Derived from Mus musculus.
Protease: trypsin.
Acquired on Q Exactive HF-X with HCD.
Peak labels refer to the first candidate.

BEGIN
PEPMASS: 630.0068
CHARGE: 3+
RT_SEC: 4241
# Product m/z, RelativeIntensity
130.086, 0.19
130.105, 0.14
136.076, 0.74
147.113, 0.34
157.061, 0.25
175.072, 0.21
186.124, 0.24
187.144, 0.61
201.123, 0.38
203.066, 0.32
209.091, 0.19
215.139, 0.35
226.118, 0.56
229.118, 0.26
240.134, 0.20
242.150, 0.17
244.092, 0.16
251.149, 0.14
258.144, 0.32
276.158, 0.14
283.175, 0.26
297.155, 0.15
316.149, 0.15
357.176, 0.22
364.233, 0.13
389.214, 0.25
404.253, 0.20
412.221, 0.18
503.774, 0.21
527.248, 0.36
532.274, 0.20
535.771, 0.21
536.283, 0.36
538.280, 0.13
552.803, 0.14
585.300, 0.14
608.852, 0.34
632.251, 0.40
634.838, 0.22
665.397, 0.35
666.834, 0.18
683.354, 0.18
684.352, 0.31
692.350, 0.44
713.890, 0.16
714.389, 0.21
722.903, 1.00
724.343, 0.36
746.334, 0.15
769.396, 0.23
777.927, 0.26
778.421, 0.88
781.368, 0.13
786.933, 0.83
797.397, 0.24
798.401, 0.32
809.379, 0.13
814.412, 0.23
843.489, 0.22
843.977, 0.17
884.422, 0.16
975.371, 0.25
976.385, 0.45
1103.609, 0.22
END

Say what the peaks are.
m/z 130.086: y1-NH3+
m/z 147.113: y1+
m/z 175.072: a2+
m/z 203.066: b2+
m/z 258.144: y2-H2O+
m/z 276.158: y2+
m/z 316.149: b3+
m/z 357.176: int(DIQ)
m/z 404.253: y3+
m/z 608.852: y10++
m/z 665.397: y11++
m/z 713.890: y12-H2O++
m/z 714.389: y12-NH3++
m/z 722.903: y12++
m/z 777.927: y13-H2O++
m/z 778.421: y13-NH3++
m/z 786.933: y13++
m/z 798.401: b14-NH3++
m/z 843.489: y14++
m/z 1103.609: y9+

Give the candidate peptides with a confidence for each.
SDIQDLLESVRLDKEK
Chance of being right: 99%